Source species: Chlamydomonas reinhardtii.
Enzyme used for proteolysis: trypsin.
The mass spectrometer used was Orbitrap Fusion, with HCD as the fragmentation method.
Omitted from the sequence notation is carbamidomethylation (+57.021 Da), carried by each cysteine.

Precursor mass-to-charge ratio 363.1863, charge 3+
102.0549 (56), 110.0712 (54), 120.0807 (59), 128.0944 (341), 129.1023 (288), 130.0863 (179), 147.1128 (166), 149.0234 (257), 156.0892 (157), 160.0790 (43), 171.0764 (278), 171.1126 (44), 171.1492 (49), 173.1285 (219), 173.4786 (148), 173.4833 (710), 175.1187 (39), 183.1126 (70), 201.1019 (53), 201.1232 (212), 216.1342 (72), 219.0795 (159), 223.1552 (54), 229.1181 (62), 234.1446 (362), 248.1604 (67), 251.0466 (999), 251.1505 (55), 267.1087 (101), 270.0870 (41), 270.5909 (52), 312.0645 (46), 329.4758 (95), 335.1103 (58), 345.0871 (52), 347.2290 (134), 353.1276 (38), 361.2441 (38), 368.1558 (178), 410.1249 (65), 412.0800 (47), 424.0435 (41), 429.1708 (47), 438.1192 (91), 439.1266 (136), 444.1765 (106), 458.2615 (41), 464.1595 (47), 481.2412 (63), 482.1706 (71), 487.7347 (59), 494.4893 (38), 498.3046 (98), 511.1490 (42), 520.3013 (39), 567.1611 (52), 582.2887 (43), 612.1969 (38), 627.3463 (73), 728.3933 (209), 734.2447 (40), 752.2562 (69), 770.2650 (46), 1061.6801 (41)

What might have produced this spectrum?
{"LDMTEHITK": "99%"}

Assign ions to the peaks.
y1+ (147.1128), y2+ (248.1604), y3+ (361.2441), y4+ (498.3046), y5+ (627.3463), y6+ (728.3933), y8++ (487.7347), b2+ (229.1181), y1-H2O+ (129.1023), y1-NH3+ (130.0863), a2+ (201.1232), Imm-E (102.0549), Imm-H (110.0712)

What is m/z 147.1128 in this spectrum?
Ion: y1+. m/z: 147.1128. Corresponds to the last residue (K), charge 1+.

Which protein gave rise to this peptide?
Porphobilinogen deaminase, chloroplastic (CHLRE_16g663900v5, A8JFB1), residues 218 to 226.

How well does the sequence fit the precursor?
The error is -0.8 ppm, given a calculated m/z of 363.1866.